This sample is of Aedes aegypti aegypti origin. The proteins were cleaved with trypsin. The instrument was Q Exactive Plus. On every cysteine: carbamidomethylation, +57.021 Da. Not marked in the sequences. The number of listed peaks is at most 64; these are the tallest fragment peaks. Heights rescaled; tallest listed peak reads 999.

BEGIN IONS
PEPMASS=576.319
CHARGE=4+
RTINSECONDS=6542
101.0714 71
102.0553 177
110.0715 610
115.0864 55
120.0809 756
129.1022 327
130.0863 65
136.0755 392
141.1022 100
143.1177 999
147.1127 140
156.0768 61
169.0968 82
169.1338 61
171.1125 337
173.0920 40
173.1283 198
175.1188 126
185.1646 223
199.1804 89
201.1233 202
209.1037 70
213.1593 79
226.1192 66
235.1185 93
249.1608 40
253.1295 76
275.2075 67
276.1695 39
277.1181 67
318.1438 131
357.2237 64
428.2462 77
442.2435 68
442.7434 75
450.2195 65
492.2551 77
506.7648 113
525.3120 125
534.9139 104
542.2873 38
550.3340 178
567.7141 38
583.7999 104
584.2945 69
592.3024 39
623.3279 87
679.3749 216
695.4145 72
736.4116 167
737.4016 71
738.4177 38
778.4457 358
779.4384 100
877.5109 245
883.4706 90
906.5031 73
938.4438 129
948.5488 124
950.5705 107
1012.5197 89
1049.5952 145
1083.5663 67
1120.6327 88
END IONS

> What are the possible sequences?
#1 AVISRPAPNFEATAVVEGAFKK (0.99)

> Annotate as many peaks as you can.
y1	147.1127
y2	275.2075
y5	550.3340
y6	679.3749
y7	778.4457
y8	877.5109
y9	948.5488
y10	1049.5952
y11	1120.6327
b2	171.1125
b7	695.4145
y1-H2O	129.1022
y1-NH3	130.0863
a2	143.1177
int. PA-CO	141.1022
int. PA	169.0968
int. AT	173.0920
int. IS-CO	173.1283
int. VI-CO	185.1646
int. IS	201.1233
int. VI	213.1593
int. FK	276.1695
int. FE	277.1181
int. ISR	357.2237
E immonium	102.0553
F immonium	120.0809